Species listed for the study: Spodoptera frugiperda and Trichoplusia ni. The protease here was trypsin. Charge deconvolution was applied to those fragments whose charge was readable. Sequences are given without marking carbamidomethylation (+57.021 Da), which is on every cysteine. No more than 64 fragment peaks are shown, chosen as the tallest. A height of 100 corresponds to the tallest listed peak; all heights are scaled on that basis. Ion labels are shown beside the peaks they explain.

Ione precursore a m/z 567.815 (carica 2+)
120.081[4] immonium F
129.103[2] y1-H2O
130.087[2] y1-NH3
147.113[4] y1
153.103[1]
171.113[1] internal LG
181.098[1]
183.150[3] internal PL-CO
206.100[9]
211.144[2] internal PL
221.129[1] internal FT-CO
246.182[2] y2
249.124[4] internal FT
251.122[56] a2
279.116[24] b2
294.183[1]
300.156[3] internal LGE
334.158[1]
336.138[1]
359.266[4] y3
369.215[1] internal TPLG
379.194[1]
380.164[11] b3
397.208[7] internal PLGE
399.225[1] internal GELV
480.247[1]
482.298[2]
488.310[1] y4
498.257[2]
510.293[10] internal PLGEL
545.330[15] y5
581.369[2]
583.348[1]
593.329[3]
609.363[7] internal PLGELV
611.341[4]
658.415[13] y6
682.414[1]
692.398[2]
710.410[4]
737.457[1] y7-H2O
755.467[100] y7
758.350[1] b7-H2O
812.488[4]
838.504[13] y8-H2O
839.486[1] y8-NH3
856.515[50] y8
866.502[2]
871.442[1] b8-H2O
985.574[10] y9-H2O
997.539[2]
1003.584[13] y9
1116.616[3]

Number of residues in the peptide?
10 amino acid residues.

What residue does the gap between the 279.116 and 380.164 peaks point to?
gap=101.048; residue=threonine (T); residue mass=101.048

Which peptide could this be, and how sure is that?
{"MFTPLGELVK": 0.99}

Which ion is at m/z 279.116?
The peak at m/z 279.116 is b2: the first 2 residues (MF), charge 1+.